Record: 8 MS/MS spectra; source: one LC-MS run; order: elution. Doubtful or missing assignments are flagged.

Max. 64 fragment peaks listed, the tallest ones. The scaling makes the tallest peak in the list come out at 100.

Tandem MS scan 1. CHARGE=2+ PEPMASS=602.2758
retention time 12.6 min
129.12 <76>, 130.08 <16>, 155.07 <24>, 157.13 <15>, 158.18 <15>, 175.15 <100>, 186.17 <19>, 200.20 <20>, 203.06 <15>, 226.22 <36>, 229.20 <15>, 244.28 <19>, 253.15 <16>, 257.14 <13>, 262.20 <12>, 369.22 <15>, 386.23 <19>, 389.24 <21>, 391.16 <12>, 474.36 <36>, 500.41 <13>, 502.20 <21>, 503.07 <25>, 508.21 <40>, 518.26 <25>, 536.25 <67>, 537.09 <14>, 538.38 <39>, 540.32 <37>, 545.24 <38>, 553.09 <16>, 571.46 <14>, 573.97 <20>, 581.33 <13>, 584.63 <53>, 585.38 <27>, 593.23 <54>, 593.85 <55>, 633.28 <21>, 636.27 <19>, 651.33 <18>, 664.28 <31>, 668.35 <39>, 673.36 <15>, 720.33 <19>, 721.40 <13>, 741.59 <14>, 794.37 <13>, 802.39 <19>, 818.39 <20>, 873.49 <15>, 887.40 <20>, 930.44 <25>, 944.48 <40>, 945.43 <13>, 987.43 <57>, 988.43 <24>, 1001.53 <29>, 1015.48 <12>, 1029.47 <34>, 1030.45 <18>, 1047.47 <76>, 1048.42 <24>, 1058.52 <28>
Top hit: GAAGGAEQPGPGGR with a sodium ion in place of a proton (+21.982 Da); the site is not settled
Match confidence: 90%
Competing matches: none
Protein's organism: Homo sapiens
Ions assigned:
129.12 → b2
157.13 → y1-18
175.15 → y1
200.20 → b3
229.20 → a4
257.14 → b4
369.22 → y4-17
386.23 → y4
474.36 → y10^2
518.26 → b7-18
536.25 → b7
537.09 → b7 isotope
538.38 → y12^2
540.32 → y6
573.97 → y13^2
593.23 → prec-18^2
636.27 → a8
651.33 → y7-17
664.28 → b8
668.35 → y7
802.39 → y8-17
818.39 → b10
887.40 → a11
930.44 → y10-17
1029.47 → b13
1030.45 → b13 isotope
1058.52 → y12-17

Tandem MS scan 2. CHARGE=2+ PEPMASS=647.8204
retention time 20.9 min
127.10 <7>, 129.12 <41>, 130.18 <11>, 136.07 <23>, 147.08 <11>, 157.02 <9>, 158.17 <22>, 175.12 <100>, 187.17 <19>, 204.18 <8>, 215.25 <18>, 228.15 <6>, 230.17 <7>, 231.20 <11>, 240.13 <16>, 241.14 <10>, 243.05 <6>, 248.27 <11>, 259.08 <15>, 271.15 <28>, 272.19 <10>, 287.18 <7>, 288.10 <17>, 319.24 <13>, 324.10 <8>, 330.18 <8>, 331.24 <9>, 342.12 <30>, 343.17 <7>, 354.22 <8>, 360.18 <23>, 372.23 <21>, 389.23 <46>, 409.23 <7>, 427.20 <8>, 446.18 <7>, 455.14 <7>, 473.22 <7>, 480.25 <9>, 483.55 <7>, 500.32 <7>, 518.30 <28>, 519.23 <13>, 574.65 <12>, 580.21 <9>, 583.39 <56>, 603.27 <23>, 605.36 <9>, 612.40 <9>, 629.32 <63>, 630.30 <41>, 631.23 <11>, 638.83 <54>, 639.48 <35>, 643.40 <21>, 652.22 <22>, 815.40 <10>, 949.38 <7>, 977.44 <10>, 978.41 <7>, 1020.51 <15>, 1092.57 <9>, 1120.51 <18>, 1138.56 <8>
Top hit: EKAEGDVAALNR and a sodium ion in place of a proton (+21.982 Da), position not fixed by the fragments
Match confidence: 80%
Competing matches: anything else 20%
Ions assigned:
157.02 → y1-18
158.17 → y1-17
175.12 → y1
230.17 → a2
240.13 → b2-18
271.15 → y2-18
455.14 → y4-18
473.22 → y4
480.25 → b4
583.39 → y11^2
638.83 → prec-18^2
643.40 → y6
652.22 → b6
815.40 → y8
949.38 → y9-17
1020.51 → y10-17
1120.51 → b11

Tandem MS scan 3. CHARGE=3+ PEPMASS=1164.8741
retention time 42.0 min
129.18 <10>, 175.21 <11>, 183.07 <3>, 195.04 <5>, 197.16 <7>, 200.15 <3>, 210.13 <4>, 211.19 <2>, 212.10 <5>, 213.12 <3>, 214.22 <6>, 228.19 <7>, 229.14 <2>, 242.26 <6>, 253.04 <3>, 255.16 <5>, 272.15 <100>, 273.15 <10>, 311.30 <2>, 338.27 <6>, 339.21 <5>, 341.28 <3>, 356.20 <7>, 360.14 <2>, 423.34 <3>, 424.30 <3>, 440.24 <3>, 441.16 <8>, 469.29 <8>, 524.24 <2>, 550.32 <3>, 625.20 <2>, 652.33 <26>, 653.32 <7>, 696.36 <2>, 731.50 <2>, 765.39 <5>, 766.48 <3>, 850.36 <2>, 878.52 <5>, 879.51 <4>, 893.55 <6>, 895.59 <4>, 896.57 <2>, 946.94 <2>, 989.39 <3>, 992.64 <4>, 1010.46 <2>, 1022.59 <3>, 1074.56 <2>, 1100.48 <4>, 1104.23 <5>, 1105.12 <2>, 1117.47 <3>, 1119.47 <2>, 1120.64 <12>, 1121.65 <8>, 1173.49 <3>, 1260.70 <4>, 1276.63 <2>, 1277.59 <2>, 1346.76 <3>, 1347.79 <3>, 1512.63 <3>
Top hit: KVQIPVSRPDPEPVSDNEEDSYDEEIHDPR isolated at M+1
Match confidence: 80%
Competing matches: KVQIPVSRPDPEPVSDN(deam)EEDSYDEEIHDPR 10%
Either deamidation, or the instrument picked a heavier isotope.
Protein's organism: Homo sapiens
Ions assigned under the best match:
175.21 → y1
200.15 → a2
210.13 → b2-18
228.19 → b2
255.16 → y2-17
272.15 → y2
338.27 → b3-18
356.20 → b3
441.16 → a4
469.29 → b4
524.24 → y4
1010.46 → y8
1120.64 → b10
1121.65 → b10 isotope
1173.49 → y9
1346.76 → b12
1347.79 → b12 isotope

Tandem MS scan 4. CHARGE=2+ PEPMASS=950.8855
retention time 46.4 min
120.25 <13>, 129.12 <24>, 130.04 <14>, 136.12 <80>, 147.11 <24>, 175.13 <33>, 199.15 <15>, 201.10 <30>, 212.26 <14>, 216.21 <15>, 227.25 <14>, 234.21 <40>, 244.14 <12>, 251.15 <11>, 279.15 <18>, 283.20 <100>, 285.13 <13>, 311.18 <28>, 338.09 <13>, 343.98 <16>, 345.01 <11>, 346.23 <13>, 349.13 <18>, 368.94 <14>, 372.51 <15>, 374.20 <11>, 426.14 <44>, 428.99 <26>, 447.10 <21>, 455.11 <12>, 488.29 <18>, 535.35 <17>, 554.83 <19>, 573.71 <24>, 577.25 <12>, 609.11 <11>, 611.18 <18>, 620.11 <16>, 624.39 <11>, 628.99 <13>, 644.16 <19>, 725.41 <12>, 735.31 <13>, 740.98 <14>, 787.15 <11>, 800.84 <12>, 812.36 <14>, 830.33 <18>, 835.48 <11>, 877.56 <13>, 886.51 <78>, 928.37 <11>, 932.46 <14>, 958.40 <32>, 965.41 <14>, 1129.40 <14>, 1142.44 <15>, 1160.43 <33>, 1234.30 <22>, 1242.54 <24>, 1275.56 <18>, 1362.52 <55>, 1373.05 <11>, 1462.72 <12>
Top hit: FYDLSDSDSNLSGEDSK plus a sodium ion in place of a proton (+21.982 Da), site not determined
Match confidence: 90%
Competing matches: none
Protein's organism: Homo sapiens
Ions assigned:
129.12 → y1-18
136.12 → Y immonium
147.11 → y1
216.21 → y2-18
234.21 → y2
283.20 → a2
311.18 → b2
349.13 → y3
426.14 → b3
644.16 → y6
877.56 → y16^2
958.40 → y9
1142.44 → y11-18
1160.43 → y11
1275.56 → y12
1362.52 → y13

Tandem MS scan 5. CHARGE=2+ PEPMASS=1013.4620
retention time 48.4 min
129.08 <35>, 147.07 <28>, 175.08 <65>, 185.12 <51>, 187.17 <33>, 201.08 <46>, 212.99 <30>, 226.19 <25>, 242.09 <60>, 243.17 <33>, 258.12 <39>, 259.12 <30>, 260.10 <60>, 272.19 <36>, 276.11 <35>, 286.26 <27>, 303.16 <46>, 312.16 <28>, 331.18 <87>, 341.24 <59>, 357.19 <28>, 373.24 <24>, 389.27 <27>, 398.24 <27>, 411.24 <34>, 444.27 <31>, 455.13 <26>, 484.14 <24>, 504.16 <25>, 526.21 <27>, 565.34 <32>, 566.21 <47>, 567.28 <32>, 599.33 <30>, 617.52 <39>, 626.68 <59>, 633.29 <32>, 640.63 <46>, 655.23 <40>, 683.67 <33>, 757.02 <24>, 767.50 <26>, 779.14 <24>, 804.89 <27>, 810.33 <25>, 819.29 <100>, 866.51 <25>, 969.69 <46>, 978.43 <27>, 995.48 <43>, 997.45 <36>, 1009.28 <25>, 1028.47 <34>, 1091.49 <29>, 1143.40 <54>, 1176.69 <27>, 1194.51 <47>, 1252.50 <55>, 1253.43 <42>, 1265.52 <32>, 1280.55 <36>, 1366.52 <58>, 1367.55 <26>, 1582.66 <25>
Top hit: no peptide assigned

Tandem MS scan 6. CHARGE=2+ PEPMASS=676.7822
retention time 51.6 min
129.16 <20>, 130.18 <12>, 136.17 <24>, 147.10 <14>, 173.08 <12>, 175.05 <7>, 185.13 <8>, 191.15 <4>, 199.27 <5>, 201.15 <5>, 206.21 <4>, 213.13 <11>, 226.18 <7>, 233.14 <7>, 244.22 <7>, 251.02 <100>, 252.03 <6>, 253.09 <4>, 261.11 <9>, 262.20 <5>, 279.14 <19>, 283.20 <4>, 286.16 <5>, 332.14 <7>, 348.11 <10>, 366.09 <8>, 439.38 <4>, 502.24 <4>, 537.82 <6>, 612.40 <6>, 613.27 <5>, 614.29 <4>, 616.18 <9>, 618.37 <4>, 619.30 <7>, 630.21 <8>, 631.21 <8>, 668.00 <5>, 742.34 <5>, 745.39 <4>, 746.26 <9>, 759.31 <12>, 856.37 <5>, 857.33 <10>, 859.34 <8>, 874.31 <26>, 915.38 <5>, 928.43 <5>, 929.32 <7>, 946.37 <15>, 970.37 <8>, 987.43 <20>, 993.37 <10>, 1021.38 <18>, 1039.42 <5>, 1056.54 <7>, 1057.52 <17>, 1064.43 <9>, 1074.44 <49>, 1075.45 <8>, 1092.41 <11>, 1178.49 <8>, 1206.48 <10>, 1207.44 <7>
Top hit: DYSLDEFEANK with a sodium ion in place of a proton (+21.982 Da); the site is not settled
Match confidence: 90%
Competing matches: none
Protein's organism: Homo sapiens
Ions assigned:
129.16 → y1-18
136.17 → Y immonium
147.10 → y1
244.22 → y2-17
251.02 → a2
261.11 → y2 or b2-18
279.14 → b2
332.14 → y3
348.11 → b3-18
366.09 → b3
537.82 → y9^2
616.18 → b5
619.30 → y10^2
745.39 → b6
856.37 → y7-18
857.33 → y7-17
874.31 → y7
970.37 → y8-17
987.43 → y8
993.37 → a8
1021.38 → b8
1056.54 → y9-18
1057.52 → y9-17
1064.43 → a9
1074.44 → y9
1075.45 → y9 isotope
1092.41 → b9
1178.49 → a10
1206.48 → b10
1207.44 → b10 isotope

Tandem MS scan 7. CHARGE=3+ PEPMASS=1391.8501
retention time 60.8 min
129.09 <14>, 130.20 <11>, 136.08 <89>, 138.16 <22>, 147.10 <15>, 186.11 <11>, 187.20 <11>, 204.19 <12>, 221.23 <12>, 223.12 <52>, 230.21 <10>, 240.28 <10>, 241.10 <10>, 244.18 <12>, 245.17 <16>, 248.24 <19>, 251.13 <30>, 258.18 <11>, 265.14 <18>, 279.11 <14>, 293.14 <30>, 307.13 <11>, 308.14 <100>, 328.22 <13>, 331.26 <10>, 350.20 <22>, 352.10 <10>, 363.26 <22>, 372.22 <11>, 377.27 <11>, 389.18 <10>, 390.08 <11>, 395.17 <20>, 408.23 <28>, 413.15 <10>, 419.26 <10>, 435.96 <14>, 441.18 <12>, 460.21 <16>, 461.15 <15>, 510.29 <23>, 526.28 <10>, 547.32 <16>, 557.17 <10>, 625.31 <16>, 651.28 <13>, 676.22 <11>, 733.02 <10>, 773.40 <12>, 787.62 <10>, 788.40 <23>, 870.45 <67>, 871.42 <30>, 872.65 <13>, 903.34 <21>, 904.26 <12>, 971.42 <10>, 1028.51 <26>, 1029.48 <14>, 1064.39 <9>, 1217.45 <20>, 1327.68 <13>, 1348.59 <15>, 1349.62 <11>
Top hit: SYGMYEDYENEQYGEYEGDEEEDMGKEDYDDFTK isolated at M+1
Match confidence: 85%
Competing matches: anything else 15%
Elemental formula: C178H238N38O75S2 | Calculated mass: 4171.5419 Da | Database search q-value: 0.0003 | Protein's organism: Homo sapiens
Ions assigned:
129.09 → y1-18
136.08 → Y immonium
147.10 → y1
223.12 → a2
230.21 → y2-18
248.24 → y2
251.13 → b2
308.14 → b3
377.27 → y3-18
395.17 → y3
510.29 → y4
625.31 → y5
788.40 → y6
903.34 → y7
904.26 → y7 isotope
1217.45 → y10 or b20-18^2
1348.59 → y11
1349.62 → y11 isotope

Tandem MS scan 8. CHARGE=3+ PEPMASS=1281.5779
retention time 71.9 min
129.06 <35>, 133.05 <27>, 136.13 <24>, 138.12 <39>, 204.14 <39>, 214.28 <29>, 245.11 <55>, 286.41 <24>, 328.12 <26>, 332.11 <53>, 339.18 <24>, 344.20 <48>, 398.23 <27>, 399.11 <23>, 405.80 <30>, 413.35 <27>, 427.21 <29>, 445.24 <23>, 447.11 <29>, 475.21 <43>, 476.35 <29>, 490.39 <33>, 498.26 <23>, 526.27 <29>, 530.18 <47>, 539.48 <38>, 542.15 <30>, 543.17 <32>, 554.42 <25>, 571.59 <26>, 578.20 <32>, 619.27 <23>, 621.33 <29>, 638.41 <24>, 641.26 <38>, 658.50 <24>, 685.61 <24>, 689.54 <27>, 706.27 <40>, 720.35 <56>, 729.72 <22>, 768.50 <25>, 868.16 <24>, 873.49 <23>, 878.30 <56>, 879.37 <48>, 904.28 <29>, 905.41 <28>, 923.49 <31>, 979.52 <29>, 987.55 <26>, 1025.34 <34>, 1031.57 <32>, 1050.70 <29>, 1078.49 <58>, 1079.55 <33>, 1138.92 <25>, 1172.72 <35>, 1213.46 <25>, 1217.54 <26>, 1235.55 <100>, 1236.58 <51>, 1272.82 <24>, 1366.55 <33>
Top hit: AFITHAGSHGVYESIC(cam)N(deam)GVPM(ox)VMMPLFGDQMDNAK isolated at M+1
Match confidence: 60%
Competing matches: AFITHAGSHGVYESIC(cam)NGVPM(ox)VMMPLFGDQMDNAK isolated at M+2 20%; AFITHAGSHGVYESIC(cam)NGVPMVM(ox)MPLFGDQMDNAK isolated at M+2 5%
Ions assigned under the best match:
129.06 → y1-18
136.13 → Y immonium
332.11 → y3 or b3
447.11 → y4
490.39 → b10^2
578.20 → y5
621.33 → b12^2
641.26 → b6
706.27 → y6
878.30 → y8
923.49 → b17^2
979.52 → b10
1025.34 → y9
1078.49 → b11
1079.55 → b11 isotope
1217.54 → y11-18
1235.55 → y11
1366.55 → y12

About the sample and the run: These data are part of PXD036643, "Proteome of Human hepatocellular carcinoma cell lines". Sample: Homo sapiens. The sample: run type: fraction series; strain: HCCLM3; material: cultured cells; health: hepatocellular carcinoma; medium: DMEM with 10% fetal bovine serum; extract: whole-cell lysate tryptic peptides, high-pH reversed-phase fractionated; fraction: 1. The digest was prepared with trypsin. Peptides were fragmented with HCD and the spectra were recorded on Q Exactive HF. MS2 resolution: low (0.5 m/z tolerance).